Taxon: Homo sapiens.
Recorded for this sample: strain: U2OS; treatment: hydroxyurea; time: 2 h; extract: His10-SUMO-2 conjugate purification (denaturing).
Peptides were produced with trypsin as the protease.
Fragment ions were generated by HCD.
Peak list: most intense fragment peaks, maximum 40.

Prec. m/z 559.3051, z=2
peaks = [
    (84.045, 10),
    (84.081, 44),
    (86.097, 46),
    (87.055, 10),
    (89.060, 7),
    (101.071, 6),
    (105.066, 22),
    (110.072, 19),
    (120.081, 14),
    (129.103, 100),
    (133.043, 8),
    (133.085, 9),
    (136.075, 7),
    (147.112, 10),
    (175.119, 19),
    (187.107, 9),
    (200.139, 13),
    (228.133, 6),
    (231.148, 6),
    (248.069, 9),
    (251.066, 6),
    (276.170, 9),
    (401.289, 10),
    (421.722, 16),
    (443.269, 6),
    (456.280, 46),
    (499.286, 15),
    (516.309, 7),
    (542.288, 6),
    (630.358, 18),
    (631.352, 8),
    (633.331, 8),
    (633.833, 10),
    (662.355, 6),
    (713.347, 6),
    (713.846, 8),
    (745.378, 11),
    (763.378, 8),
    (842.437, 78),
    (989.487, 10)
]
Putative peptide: KFPDNDLLR
Confidence: near certain
PTMs: none
Molecular formula: C50H80N14O15
Monoisotopic mass: 1116.5928 Da
Precursor mass error: +2.6 ppm
Intensity explained: 44%
Cleavages seen: 6 of 8
Organism: Homo sapiens
Order taken from the database: K1-F2
Assigned peaks:
175.119,y1
401.289,y3
516.309,y4
630.358,y5
745.378,y6
842.437,y7
421.722,y7^2+
276.170,b2
499.286,y4-NH3
84.081,immonium K-NH3
86.097,immonium L/I
87.055,immonium N
120.081,immonium F